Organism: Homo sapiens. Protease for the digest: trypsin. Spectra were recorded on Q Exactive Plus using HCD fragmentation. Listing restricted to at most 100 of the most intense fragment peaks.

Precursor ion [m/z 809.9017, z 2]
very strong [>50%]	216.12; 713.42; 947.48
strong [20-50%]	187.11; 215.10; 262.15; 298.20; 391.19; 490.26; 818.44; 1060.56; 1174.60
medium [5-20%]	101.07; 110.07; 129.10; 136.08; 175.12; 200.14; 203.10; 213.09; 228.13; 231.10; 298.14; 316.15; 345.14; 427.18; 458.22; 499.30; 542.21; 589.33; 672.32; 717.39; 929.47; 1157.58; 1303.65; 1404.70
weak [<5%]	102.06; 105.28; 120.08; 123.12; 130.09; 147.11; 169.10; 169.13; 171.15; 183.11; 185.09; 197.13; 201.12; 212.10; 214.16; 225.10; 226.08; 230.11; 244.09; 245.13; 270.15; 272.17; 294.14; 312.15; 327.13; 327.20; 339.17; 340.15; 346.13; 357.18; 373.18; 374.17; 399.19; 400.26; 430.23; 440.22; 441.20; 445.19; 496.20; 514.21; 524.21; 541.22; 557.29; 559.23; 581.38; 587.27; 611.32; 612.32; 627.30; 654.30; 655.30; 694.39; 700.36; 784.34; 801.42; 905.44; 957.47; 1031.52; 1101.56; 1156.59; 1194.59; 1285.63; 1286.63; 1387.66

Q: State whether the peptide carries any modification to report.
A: No, none to report.

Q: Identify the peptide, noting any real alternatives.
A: DVTENLETQVVESR (high, 99%)

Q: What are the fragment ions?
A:
m/z 101.07: imm(Q)
m/z 102.06: imm(E)
m/z 175.12: y1
m/z 183.11: VT-H2O internal
m/z 187.11: a2
m/z 200.14: NL-CO internal
m/z 201.12: VT internal
m/z 203.10: TE-CO internal
m/z 212.10: TQ-H2O internal
m/z 213.09: TE-H2O internal
m/z 215.10: b2
m/z 226.08: EN-H2O internal
m/z 228.13: NL internal
m/z 230.11: TQ internal
m/z 231.10: TE internal
m/z 244.09: EN internal
m/z 245.13: y2-NH3
m/z 262.15: y2
m/z 298.14: b3-H2O
m/z 316.15: b3
m/z 327.13: TEN-H2O internal
m/z 327.20: QVV internal
m/z 339.17: ENL-H2O internal
m/z 345.14: TEN internal
m/z 357.18: ENL internal
m/z 373.18: y3-H2O
m/z 374.17: y3-NH3
m/z 391.19: y3
m/z 427.18: b4-H2O
m/z 445.19: b4
m/z 458.22: TENL internal
m/z 490.26: y4
m/z 541.22: b5-H2O
m/z 542.21: b5-NH3
m/z 559.23: b5
m/z 589.33: y5
m/z 654.30: b6-H2O
m/z 655.30: b6-NH3
m/z 672.32: b6
m/z 700.36: y6-NH3
m/z 717.39: y6
m/z 801.42: y7-NH3
m/z 818.44: y7
m/z 929.47: y8-H2O
m/z 947.48: y8
m/z 1060.56: y9
m/z 1156.59: y10-H2O
m/z 1157.58: y10-NH3
m/z 1174.60: y10
m/z 1286.63: y11-NH3
m/z 1303.65: y11
m/z 1387.66: y12-NH3
m/z 1404.70: y12

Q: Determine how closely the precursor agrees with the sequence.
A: With a calculated m/z of 809.8996, the error comes to +2.6 ppm.

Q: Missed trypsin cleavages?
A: Zero.

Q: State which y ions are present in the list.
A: y1, y2, y3, y4, y5, y6, y7, y8, y9, y10, y11 and y12.